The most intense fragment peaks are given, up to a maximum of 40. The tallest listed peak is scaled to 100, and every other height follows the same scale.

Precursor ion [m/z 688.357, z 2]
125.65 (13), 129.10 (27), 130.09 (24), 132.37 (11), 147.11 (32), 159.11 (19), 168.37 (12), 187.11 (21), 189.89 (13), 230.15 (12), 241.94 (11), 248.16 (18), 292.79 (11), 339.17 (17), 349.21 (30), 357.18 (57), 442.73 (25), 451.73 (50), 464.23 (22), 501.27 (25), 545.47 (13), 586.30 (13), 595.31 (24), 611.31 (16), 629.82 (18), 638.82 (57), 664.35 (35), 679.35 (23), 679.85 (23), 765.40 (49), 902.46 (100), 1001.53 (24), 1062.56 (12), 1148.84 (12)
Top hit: VSSTVHTTVDTTK - 99%
PTMs: none
Formula: C57H98N16O23
Monoisotopic mass: 1374.6991 Da
Intensity explained: 86%
Bonds covered: 10 of 12
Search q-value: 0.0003
Protein match: Perilipin-4-like isoform X1 (LOC113502218, A0A7E5WFK9)
Position in protein: 751-763
Residues the ladder does not order: S3-T4, T8-V9
Peaks accounted for: y1 at 147.11, y2 at 248.16, y3 at 349.21, y4 at 464.23, y6 at 664.35, y7 at 765.40, y8 at 902.46, y8^2+ at 451.73, y9 at 1001.53, y9^2+ at 501.27, y11^2+ at 595.31, y12^2+ at 638.82, b2 at 187.11, b6 at 611.31, y1-H2O at 129.10, y1-NH3 at 130.09, y2-H2O at 230.15, y8-H2O^2+ at 442.73, y11-H2O^2+ at 586.30, y12-H2O^2+ at 629.82, b4-H2O at 357.18, a2 at 159.11, parent-H2O^2+ at 679.35, parent-H2O^2+ isotope at 679.85

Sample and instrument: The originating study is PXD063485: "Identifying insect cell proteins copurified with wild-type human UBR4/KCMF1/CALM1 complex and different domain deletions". In terms of species, the sample is from Trichoplusia ni. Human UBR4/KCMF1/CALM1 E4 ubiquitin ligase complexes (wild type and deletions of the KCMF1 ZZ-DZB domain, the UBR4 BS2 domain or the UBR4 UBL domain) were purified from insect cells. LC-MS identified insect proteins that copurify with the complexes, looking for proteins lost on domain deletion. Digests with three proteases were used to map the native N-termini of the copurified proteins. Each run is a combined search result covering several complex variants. The sample: strain: High Five cells; material: purified recombinant human UBR4/KCMF1/CALM1 complex with copurified insect proteins; extract: HisTrap affinity and size-exclusion purification. The proteins underwent trypsin digestion. Mass spectrometer: Orbitrap Exploris 480. Fragmentation method: HCD.